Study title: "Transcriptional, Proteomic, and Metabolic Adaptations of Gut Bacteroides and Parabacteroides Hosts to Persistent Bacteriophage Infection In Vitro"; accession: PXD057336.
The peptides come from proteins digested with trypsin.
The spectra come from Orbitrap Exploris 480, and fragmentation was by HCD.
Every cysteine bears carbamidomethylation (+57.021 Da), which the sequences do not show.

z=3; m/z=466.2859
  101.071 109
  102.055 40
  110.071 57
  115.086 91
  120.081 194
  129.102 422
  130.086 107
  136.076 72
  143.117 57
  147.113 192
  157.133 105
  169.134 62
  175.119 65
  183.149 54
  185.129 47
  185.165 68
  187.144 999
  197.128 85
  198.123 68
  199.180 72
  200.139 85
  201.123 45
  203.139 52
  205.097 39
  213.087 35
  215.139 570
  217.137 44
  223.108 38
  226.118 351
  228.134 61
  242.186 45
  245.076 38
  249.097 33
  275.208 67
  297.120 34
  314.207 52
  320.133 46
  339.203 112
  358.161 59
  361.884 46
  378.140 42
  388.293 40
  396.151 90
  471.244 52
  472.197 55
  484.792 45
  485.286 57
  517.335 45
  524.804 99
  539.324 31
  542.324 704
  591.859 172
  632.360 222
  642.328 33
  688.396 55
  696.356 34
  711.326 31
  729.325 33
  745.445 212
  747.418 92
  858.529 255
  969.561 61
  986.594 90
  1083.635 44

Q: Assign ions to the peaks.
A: 147.113 (y1 +K); 275.208 (y2 +K); 388.293 (y3 +L); 517.335 (y4 +E); 632.360 (y5 +D); 745.445 (y6 +I); 858.529 (y7 +I); 986.594 (y8 +Q); 1083.635 (y9 +P); 542.324 (y9++); 361.884 (y9+++); 591.859 (y10++ +V); 215.139 (b2 +TL); 314.207 (b3 +V); 539.324 (b5 +PQ); 129.102 (y1-H2O); 130.086 (y1-NH3); 969.561 (y8-NH3); 484.792 (y8-H2O++); 485.286 (y8-NH3++); 197.128 (b2-H2O); 187.144 (a2); 198.123 (int(PQ-CO)); 226.118 (int(PQ)); 242.186 (int(LK)); 245.076 (int(DE)); 339.203 (int(PQI)); 358.161 (int(IDE)); 471.244 (int(IIDE)); 696.356 (int(PQIIDE)); 101.071 (immonium Q); 102.055 (immonium E)

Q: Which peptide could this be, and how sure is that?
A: TLVPQIIDELKK - near certain, 99%